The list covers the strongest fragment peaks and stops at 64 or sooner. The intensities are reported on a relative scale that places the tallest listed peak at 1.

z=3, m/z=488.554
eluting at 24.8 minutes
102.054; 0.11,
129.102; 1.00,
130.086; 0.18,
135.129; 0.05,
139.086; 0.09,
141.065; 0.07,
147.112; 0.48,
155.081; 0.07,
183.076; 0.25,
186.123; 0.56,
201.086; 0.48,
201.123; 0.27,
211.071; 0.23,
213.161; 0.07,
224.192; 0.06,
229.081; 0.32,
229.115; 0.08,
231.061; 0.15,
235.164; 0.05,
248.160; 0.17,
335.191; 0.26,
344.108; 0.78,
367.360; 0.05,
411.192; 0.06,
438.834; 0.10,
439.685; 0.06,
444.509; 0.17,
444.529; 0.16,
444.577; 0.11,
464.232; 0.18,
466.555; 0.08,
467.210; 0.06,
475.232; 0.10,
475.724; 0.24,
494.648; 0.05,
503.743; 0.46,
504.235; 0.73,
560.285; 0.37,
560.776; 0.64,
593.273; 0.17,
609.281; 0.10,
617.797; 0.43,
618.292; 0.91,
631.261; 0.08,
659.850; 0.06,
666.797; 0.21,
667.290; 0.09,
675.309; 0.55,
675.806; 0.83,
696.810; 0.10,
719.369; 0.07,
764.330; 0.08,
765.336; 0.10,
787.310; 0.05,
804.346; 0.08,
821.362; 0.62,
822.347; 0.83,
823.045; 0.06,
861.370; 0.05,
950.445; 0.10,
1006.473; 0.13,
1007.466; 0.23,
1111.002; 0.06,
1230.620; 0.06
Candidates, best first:
* [Carbamyl]-ADDLGKGGNEESTK	firm, 99%
Mods: carbamylation on the N-terminus
Formula: C57H94N18O27
Share of listed intensity explained: 42%
Bond coverage: 12 of 13
From protein: Superoxide dismutase [Cu-Zn] (SOD1, P00441)
Position in protein: 124-137
Neutral mass: 1462.640 Da
Stretches of unproven order: G8-N9
Ions assigned:
102.054; 0.11 <imm E>,
129.102; 1.00 <y1-H2O>,
130.086; 0.18 <y1-NH3>,
135.129; 0.05 <none>,
139.086; 0.09 <none>,
141.065; 0.07 <none>,
147.112; 0.48 <y1>,
155.081; 0.07 <none>,
183.076; 0.25 <none>,
186.123; 0.56 <none>,
201.086; 0.48 <none>,
201.123; 0.27 <none>,
211.071; 0.23 <none>,
213.161; 0.07 <none>,
224.192; 0.06 <none>,
229.081; 0.32 <none>,
229.115; 0.08 <none>,
231.061; 0.15 <none>,
235.164; 0.05 <none>,
248.160; 0.17 <y2>,
335.191; 0.26 <y3>,
344.108; 0.78 <none>,
367.360; 0.05 <none>,
411.192; 0.06 <none>,
438.834; 0.10 <none>,
439.685; 0.06 <none>,
444.509; 0.17 <none>,
444.529; 0.16 <none>,
444.577; 0.11 <none>,
464.232; 0.18 <y4>,
466.555; 0.08 <none>,
467.210; 0.06 <none>,
475.232; 0.10 <y9(2+)>,
475.724; 0.24 <none>,
494.648; 0.05 <none>,
503.743; 0.46 <y10(2+)>,
504.235; 0.73 <none>,
560.285; 0.37 <y11(2+)>,
560.776; 0.64 <none>,
593.273; 0.17 <y5>,
609.281; 0.10 <y12-NH3(2+)>,
617.797; 0.43 <y12(2+)>,
618.292; 0.91 <none>,
631.261; 0.08 <none>,
659.850; 0.06 <none>,
666.797; 0.21 <y13-NH3(2+)>,
667.290; 0.09 <none>,
675.309; 0.55 <y13(2+)>,
675.806; 0.83 <y13(2+) 13C>,
696.810; 0.10 <none>,
719.369; 0.07 <none>,
764.330; 0.08 <y7>,
765.336; 0.10 <none>,
787.310; 0.05 <none>,
804.346; 0.08 <none>,
821.362; 0.62 <y8>,
822.347; 0.83 <none>,
823.045; 0.06 <none>,
861.370; 0.05 <none>,
950.445; 0.10 <none>,
1006.473; 0.13 <y10>,
1007.466; 0.23 <none>,
1111.002; 0.06 <none>,
1230.620; 0.06 <none>

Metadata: The sample was sourced from Homo sapiens. Protease for the digest: trypsin. How were the ions fragmented? By HCD.